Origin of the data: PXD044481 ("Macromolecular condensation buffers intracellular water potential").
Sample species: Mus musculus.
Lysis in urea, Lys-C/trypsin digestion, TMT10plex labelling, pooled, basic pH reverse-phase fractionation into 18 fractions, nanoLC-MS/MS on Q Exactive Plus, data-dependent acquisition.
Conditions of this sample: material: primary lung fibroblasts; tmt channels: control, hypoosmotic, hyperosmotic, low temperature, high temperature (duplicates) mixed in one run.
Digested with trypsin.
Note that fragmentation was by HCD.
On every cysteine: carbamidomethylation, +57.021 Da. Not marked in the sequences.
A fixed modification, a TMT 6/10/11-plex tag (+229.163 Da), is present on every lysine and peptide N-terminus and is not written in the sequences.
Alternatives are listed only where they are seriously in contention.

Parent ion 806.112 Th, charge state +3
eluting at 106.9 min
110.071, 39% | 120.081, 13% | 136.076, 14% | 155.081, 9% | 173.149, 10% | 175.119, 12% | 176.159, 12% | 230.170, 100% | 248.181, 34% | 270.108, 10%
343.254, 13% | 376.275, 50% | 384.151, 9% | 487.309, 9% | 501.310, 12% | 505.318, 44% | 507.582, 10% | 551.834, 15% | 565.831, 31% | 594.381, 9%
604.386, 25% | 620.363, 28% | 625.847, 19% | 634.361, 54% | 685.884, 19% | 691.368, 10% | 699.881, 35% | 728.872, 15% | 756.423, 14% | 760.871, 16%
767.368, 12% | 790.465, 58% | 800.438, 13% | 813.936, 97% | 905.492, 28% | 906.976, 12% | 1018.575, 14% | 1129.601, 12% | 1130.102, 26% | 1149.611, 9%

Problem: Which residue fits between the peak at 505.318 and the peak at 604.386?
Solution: Between the peaks lies a gap of 99.068, matching valine (V), for which the residue mass is 99.068.

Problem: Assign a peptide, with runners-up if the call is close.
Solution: RKEEEHMIDWVEK [0.99]

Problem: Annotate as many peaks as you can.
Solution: {"376.275": "y1", "505.318": "y2", "604.386": "y3", "790.465": "y4", "905.492": "y5", "1018.575": "y6", "1149.611": "y7", "501.310": "b4(2+)", "565.831": "b5(2+)", "634.361": "b6(2+)", "699.881": "b7(2+)", "756.423": "b8(2+)", "813.936": "b9(2+)", "906.976": "b10(2+)", "487.309": "y2-18", "625.847": "b6-17(2+)", "691.368": "b7-17(2+)", "800.438": "precursor-17(3+)", "110.071": "H immonium", "230.170": "cleaved tag"}

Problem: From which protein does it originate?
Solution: ATP synthase peripheral stalk subunit b, mitochondrial (Atp5pb, Q9CQQ7), residues 209 to 221.